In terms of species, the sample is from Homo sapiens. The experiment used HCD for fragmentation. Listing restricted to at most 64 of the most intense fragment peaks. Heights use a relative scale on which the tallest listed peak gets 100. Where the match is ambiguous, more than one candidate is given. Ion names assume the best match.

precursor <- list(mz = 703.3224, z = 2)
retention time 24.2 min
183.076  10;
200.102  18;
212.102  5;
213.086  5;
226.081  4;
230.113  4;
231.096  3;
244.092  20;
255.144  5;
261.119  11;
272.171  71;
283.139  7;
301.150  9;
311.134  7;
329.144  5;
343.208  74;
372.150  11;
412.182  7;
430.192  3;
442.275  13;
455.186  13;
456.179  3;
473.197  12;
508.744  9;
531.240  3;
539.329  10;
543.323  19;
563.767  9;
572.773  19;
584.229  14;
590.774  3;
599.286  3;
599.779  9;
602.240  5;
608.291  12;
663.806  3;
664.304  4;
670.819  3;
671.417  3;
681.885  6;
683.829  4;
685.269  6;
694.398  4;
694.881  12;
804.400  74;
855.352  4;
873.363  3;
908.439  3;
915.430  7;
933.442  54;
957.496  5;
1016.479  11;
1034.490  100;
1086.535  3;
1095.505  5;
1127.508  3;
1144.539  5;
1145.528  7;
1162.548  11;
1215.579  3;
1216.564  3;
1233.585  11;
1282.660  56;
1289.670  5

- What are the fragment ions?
  - 1034.490: y9
- 343.208: y3
- 804.400: y7
- 272.171: y2
- 933.442: y8
- 244.092: b2
- 572.773: y10-18^2
- 543.323: y5
- 200.102: int(AQ)
- 584.229: b5-18
- 442.275: y4
- 455.186: b4-18
- 473.197: b4
- 608.291: y11-18^2
- 1162.548: y10
- 1016.479: y9-18
- 1233.585: y11
- 372.150: b3
- 508.744: y9-18^2
- 301.150: int(AQT)
- 1145.528: y10-17
- 915.430: y8-18
- 283.139: int(AQT-18)
- 685.269: b6-18
- 212.102: int(QT-18)
- 213.086: int(TE-18)
- 602.240: b5
- 255.144: y2-17
- 1144.539: y10-18
- 230.113: int(QT)
- 226.081: b2-18
- 1216.564: y11-17
- 430.192: int(AQTE)
- 231.096: int(TE)
- 1215.579: y11-18

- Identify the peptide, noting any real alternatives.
  [Carbamyl]-EAQTETC[Carbamidomethyl]TVAPR
Confidence: 99%